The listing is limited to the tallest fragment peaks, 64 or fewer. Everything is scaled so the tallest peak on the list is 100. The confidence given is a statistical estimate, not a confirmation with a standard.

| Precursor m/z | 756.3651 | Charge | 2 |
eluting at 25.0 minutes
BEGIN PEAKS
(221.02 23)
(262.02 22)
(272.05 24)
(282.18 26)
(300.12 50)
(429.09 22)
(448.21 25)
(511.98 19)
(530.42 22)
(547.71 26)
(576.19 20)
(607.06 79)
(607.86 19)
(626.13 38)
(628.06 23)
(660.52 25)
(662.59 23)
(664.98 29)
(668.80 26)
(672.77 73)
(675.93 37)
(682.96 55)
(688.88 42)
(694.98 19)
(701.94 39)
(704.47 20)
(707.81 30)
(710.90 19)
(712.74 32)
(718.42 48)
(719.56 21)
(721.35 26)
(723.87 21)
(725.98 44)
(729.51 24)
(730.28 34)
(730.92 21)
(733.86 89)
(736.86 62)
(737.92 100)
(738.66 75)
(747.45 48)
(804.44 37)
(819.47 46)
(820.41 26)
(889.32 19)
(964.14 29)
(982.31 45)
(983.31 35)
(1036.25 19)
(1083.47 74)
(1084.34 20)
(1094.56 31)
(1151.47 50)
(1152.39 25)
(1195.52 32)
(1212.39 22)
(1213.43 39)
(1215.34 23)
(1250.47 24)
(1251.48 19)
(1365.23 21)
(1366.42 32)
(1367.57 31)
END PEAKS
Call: (cam)-LEETYTNKDVDK
Reliability: tentative
Alternative assignments: LE(cam)ETYTNKDVDK - doubtful
The peaks do not settle the modification site.
Ions assigned under the best match:
y2+ 262.02
a2+ 272.05
b2-H2O+ 282.18
b2+ 300.12
b3+ 429.09
b4+ 530.42
b9++ 576.19
y10++ 607.06
y6+ 718.42
y6+ M+1 719.56
parent-H2O++ 747.45
y7+ 819.47
y7+ M+1 820.41
y8+ 982.31
y8+ M+1 983.31
b8+ 1036.25
y9+ 1083.47
y9+ M+1 1084.34
b9+ 1151.47
b9+ M+1 1152.39
y10+ 1212.39
b10+ 1250.47
b10+ M+1 1251.48

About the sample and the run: The sample: material: liver. The enzyme used for digestion was trypsin. Method used for fragmentation: CID. MS2 resolution: low (0.5 m/z tolerance).